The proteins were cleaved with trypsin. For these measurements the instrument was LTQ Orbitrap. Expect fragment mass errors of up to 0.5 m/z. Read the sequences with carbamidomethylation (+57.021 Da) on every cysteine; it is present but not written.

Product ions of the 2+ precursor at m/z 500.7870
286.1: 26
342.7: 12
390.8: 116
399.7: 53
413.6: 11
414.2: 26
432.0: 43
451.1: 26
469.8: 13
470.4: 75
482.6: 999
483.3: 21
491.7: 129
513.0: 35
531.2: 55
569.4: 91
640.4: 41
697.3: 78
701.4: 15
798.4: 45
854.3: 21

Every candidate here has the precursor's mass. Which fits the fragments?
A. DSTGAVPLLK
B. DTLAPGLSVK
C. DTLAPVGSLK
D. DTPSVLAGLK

Option A. The b and y ion matches total 9 for A, 1 for B, 1 for C and 1 for D.

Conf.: 0.99
Annotated peaks: 491.7 is precursor-H2O++ | 390.8 is y_8-H2O++ | 569.4 is y_5 | 697.3 is y_7 | 470.4 is y_4 | 531.2 is b_6 | 399.7 is y_8++ | 798.4 is y_8 | 432.0 is b_5 | 640.4 is y_6 | 513.0 is b_6-H2O | 286.1 is b_3-H2O | 414.2 is b_5-H2O | 854.3 is b_9